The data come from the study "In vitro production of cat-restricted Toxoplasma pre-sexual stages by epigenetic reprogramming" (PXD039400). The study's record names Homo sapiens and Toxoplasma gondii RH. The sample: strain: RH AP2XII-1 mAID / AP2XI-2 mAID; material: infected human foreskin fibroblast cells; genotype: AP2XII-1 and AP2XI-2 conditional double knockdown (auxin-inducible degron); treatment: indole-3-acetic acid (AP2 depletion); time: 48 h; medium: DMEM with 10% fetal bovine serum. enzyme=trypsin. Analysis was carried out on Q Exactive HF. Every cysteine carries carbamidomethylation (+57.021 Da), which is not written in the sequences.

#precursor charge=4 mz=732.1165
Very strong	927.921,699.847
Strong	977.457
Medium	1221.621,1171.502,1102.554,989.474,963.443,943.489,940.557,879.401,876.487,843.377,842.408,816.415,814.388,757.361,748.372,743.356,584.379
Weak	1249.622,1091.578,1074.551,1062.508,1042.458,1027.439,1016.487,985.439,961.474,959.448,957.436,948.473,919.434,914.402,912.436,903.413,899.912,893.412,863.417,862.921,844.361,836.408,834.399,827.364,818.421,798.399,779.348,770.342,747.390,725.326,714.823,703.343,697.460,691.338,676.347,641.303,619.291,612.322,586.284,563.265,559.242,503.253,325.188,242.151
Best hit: RPDTNGEGSAGEKEEEVSLDQLPQVIK - 99%
Chemical formula: C122H201N35O48
Monoisotopic mass: 2924.4363 Da
Error: +0.2 ppm
Matched intensity: 30%
Bond coverage: 13 of 26
Residues the ladder does not order: R1-G6, K13-E14, E16-V17, S18-L19, D20-Q21, P23-K27
Ion assignments: {"y5": 584.379, "y6": 697.460, "y8": 940.557, "b6": 641.303, "b7": 770.342, "b8": 827.364, "b9": 914.402, "b10": 985.439, "b11": 1042.458, "b12": 1171.502, "b14(2+)": 714.823, "b15(2+)": 779.348, "b17(2+)": 893.412, "b18-18(2+)": 927.921, "a10": 957.436, "internal-PQV": 325.188}